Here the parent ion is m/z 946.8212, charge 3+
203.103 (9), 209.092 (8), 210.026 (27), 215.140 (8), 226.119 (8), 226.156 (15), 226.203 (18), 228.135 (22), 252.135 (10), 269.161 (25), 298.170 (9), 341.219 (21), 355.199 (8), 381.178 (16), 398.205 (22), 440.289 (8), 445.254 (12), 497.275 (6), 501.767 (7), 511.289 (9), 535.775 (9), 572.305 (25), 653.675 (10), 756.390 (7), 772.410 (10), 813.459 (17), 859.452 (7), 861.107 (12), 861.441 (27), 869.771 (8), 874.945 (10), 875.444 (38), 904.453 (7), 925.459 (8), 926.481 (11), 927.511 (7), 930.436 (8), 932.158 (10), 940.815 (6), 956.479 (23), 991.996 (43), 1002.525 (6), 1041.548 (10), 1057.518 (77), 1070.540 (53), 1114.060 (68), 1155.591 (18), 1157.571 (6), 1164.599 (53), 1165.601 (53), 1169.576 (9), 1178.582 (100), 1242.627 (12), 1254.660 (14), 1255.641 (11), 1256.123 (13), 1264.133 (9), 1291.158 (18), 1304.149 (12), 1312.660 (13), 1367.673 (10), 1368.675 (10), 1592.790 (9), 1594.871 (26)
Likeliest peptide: LTPK[Carbamyl]EIMAYRPQPAEPNSPNWTVR
Match probability: 90%
Calculated monoisotopic mass: 2837.4283 Da | Error: +4.7 ppm | Intensity explained: 50% | Cleavages seen: 13 of 23
Ion assignments: {"1178.582": "y(20)^2+", "1057.518": "y(18)^2+", "1114.060": "y(19)^2+", "1070.540": "y(9)", "991.996": "y(17)^2+", "875.444": "y(22)^3+", "269.161": "int. PK[Carbamyl]", "956.479": "y(16)^2+", "398.205": "int. PK[Carbamyl]E", "1312.660": "y(22)^2+", "1304.149": "y(22)-NH3^2+", "1368.675": "y(12) 13C", "772.410": "y(6)", "1367.673": "y(12)", "874.945": "y(15)^2+", "1592.790": "y(14)", "1264.133": "y(21)^2+", "535.775": "y(9)^2+", "511.289": "int. PK[Carbamyl]EI", "1169.576": "y(20)-H2O^2+", "226.119": "int. PQ", "215.140": "b(2)", "859.452": "y(7)", "940.815": "precursor-H2O^3+"}

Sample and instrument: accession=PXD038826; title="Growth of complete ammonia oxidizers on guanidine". The sample analysed here came from Candidatus Nitrospira inopinata. Digestion was done with trypsin. Fragmentation: HCD; instrument: Q Exactive HF.